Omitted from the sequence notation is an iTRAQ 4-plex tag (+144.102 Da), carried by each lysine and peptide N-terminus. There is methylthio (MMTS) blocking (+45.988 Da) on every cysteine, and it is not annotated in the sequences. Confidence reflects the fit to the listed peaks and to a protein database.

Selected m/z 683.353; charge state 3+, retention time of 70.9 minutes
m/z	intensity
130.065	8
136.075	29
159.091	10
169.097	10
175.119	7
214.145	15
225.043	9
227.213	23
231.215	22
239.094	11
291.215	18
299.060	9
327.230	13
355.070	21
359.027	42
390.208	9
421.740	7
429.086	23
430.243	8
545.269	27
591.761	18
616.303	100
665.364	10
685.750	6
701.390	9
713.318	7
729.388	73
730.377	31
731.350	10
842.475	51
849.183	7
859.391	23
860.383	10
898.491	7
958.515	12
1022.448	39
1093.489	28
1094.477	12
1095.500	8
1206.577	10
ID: DVADALLLAYENPEASGR [0.99]
Elemental formula: C86[13C]3H142N23[15N]O31
Calculated mass: 2047.0344 Da
Share of listed intensity explained: 53%
Cleavages seen: 10 of 17
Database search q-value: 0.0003
Stretches of unproven order: D1-A3, E11-E14, A15-G17
Peak assignments: immonium Y = 136.075, y1+ = 175.119, y4+ = 390.208, b3+ = 430.243, b4+ = 545.269, b5+ = 616.303, a6+ = 701.390, y7-NH3+ = 713.318, b6+ = 729.388, b7+ = 842.475, y8+ = 859.391, y9+ = 1022.448, y10+ = 1093.489, y11+ = 1206.577

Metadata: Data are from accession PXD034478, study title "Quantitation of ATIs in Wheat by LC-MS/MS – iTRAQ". The study's record names Triticum aestivum and Triticum turgidum subsp. durum. Experimental condition: material: wholemeal flour (grain); extract: total extractable protein (50% 1-propanol, Tris-HCl, DTT), tryptic peptides; itraq mix: control cultivar (114, 116) and ATI-silenced line (115, 117). The digest was prepared with trypsin. These spectra were measured on Q Exactive HF.